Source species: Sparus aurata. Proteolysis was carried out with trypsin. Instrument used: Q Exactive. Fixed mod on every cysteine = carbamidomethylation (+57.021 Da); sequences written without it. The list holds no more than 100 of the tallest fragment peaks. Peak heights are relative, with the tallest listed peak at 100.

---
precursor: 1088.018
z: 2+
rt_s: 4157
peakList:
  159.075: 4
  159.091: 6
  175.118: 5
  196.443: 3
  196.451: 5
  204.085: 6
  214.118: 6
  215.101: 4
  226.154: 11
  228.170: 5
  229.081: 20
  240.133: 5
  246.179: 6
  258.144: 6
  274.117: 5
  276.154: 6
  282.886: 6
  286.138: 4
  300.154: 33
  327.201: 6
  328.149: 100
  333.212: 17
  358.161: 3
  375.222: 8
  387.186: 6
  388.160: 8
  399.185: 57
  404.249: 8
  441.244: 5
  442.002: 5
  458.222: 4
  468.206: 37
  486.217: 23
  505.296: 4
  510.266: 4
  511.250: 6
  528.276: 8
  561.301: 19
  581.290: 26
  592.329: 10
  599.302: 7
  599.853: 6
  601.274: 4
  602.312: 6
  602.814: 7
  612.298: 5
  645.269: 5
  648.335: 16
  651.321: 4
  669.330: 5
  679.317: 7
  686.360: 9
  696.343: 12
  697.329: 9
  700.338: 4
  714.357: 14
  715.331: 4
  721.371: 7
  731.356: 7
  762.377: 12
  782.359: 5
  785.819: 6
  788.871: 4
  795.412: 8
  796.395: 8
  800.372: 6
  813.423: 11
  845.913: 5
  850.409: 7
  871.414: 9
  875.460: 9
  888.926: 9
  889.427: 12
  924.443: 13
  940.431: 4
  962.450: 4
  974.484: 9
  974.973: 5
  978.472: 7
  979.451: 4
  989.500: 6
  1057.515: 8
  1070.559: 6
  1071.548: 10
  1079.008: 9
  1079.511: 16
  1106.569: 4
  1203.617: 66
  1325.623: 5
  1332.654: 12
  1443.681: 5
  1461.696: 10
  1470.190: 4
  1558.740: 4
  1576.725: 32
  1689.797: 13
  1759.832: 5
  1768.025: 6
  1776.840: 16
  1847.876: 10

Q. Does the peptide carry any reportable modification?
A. Yes. To be listed: acetylation on the N-terminus.

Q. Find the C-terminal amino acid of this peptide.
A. K, lysine.

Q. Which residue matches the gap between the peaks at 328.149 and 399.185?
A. Between the peaks lies a gap of 71.036, matching alanine (A), for which the residue mass is 71.037.

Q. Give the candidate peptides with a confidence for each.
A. (ac)-ADVASLDEEPKQEESTASVK (confidence 0.99)

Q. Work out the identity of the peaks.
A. 328.15 is b3, 1203.62 is y11, 399.19 is b4, 468.21 is b5-H2O, 300.15 is a3, 1576.73 is y14, 581.29 is b6-H2O, 486.22 is b5, 229.08 is b2, 333.21 is y3, 1079.51 is p-NH3++, 1776.84 is y16, 1689.80 is y15, 924.44 is y17++, 889.43 is y16++ isotope, 1332.65 is y12, 226.15 is internal PK, 592.33 is y6, 1847.88 is y17, 1461.70 is y13, 888.93 is y16++, 1079.01 is p-H2O++, 404.25 is y4, 721.37 is y7, 602.81 is y11++ isotope, 978.47 is y9, 731.36 is y13++, 599.30 is b6, 850.41 is y8, 258.14 is internal VAS, 602.31 is y11++, 387.19 is internal ASLD, 246.18 is y2, 1325.62 is b12, 612.30 is internal PKQEE, 1759.83 is y16-NH3, 240.13 is internal VAS-H2O, 1443.68 is y13-H2O, 228.17 is y2-H2O, 505.30 is y5, 788.87 is y14++, 159.08 is internal AS, 458.22 is a5, 286.14 is internal DVA, 215.10 is internal DV, 1106.57 is y10, 358.16 is internal LDE

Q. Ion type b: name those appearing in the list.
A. b2, b3, b4, b5, b6 and b12.